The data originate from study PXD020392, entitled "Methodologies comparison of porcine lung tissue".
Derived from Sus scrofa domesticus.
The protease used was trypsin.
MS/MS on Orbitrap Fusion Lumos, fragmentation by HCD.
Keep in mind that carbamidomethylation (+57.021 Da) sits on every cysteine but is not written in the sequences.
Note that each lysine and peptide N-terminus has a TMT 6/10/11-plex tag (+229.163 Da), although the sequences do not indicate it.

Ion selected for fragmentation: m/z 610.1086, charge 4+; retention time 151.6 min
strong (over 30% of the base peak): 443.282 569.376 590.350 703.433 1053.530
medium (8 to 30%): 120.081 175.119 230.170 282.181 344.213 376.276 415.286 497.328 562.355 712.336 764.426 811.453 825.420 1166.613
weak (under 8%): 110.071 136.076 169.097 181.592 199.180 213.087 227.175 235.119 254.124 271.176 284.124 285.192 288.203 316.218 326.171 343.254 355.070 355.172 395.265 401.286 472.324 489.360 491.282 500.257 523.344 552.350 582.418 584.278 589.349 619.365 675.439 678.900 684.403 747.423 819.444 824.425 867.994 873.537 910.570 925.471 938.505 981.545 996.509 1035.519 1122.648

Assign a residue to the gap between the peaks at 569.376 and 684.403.
The spacing comes out at 115.027. That corresponds to aspartate (D), residue mass 115.027.

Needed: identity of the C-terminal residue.
Arginine, written R.

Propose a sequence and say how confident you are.
NVFIIGATNRPDIIDPAILR (99%)

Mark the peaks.
y1 175.119; y2 288.203; y3 401.286; y4 472.324; y5 569.376; y5^2+ 285.192; y6 684.403; y8 910.570; y10 1122.648; y13^2+ 747.423; y15^2+ 811.453; y16^2+ 867.994; b1 344.213; b2 443.282; b3 590.350; b4 703.433; b6 873.537; b12^2+ 764.426; y2-NH3 271.176; y5-NH3 552.350; a1 316.218; a2 415.286; a3 562.355; a4 675.439; int. PA 169.097; int. II-CO 199.180; int. PD 213.087; int. II 227.175; int. PAI 282.181; int. DPA 284.124; int. PDI 326.171; int. PAIL 395.265; imm F 120.081; tag ion 230.170

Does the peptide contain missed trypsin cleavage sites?
None present.

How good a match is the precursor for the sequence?
Compared with the calculated m/z (610.1087), the error amounts to -0.1 ppm.